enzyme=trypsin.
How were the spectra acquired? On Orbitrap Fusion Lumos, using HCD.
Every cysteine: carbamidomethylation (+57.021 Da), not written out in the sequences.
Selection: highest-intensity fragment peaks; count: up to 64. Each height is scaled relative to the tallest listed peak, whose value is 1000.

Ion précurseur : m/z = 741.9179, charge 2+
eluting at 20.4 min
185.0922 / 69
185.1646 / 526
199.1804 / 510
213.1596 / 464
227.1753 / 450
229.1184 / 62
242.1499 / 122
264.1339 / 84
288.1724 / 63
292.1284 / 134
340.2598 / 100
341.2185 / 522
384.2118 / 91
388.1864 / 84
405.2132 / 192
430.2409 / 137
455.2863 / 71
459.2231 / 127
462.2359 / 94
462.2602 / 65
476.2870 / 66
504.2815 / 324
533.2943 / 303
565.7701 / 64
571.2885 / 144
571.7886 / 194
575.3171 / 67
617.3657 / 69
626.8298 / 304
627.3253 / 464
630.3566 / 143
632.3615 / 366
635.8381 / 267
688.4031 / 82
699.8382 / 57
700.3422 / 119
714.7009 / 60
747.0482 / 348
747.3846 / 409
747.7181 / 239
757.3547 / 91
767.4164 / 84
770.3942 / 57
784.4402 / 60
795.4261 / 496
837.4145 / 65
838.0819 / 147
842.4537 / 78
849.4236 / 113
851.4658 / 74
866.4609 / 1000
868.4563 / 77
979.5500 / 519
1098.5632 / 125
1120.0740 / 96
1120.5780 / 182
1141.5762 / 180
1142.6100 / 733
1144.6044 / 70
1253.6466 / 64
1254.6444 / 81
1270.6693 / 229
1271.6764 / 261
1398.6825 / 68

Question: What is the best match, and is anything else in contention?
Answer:
* VIQYLAYVASSHK[Label:2H(4)] | very high

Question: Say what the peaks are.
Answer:
185.1646	a2
213.1596	b2
242.1499	int IQ
264.1339	int QY-28
292.1284	int QY
341.2185	b3
405.2132	int IQY
462.2602	y4
476.2870	a4
504.2815	b4
533.2943	y5
617.3657	b5
626.8298	y11-18(2+)
627.3253	y11-17(2+)
632.3615	y6
635.8381	y11(2+)
688.4031	b6
795.4261	y7
851.4658	b7
866.4609	y8
979.5500	y9
1142.6100	y10
1253.6466	y11-17
1254.6444	y11-17+i
1270.6693	y11
1271.6764	y11+i

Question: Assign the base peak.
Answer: Assignment for m/z 866.4609: y8, i.e. the last 8 residues (AYVASSHK), charge 1+.

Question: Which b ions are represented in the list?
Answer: b2, b3, b4, b5, b6 and b7.

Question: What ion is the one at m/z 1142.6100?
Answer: m/z 1142.6100 corresponds to y10, i.e. the last 10 residues (YLAYVASSHK), charge 1+.